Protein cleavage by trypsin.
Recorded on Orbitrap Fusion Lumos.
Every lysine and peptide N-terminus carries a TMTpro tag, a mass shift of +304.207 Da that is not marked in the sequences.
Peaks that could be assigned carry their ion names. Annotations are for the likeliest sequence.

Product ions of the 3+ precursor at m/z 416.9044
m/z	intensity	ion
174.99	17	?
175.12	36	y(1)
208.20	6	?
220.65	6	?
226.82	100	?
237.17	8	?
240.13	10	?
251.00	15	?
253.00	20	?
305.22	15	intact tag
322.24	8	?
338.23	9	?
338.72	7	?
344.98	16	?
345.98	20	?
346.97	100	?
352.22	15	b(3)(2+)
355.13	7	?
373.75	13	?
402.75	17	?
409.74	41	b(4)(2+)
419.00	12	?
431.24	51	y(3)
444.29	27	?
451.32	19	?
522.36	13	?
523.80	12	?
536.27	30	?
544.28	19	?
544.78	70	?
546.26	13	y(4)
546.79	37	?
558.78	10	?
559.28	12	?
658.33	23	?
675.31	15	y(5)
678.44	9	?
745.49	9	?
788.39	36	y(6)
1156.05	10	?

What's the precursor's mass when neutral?
It is 1247.691 Da, since (m/z − 1.00728) × 3 gives that value.

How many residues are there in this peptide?
The peptide has 7 residues.

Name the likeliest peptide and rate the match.
RLEDQQR
P(correct): 98%
Lower-ranked matches: none close

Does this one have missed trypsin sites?
1, namely after R1.